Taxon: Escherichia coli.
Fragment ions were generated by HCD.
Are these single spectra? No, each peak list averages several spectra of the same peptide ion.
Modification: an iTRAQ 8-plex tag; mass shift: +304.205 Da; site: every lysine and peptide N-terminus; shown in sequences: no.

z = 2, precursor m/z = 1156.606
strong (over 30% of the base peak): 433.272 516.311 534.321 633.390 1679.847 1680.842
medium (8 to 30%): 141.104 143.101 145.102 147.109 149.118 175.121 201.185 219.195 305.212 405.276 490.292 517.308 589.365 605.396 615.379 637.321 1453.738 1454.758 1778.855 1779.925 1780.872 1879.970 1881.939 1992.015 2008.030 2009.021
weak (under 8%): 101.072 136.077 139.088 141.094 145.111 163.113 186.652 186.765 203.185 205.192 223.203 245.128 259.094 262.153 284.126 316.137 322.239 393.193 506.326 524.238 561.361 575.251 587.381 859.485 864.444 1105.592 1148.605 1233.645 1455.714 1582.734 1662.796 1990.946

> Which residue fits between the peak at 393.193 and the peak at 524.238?
Peak-to-peak difference 131.045; matches methionine (M), residue mass 131.040.

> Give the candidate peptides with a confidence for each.
QTVPEGYQLQQVLMMSR
Conf.: firm, 99%

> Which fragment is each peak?
m/z 175.121: y1
m/z 262.153: y2
m/z 393.193: y3
m/z 524.238: y4
m/z 637.321: y5
m/z 864.444: y7
m/z 1105.592: y9
m/z 1233.645: y10
m/z 1453.738: y12
m/z 1679.847: y14
m/z 1879.970: y16
m/z 433.272: b1
m/z 534.321: b2
m/z 633.390: b3
m/z 859.485: b5
m/z 245.128: y2-NH3
m/z 1662.796: y14-NH3
m/z 516.311: b2-H2O
m/z 615.379: b3-H2O
m/z 405.276: a1
m/z 506.326: a2
m/z 605.396: a3
m/z 284.126: int PEG
m/z 575.251: int PEGYQ
m/z 101.072: Q immonium
m/z 136.077: Y immonium
m/z 305.212: whole tag
m/z 517.308: b2-H2O isotope
m/z 1454.758: y12 isotope
m/z 1680.842: y14 isotope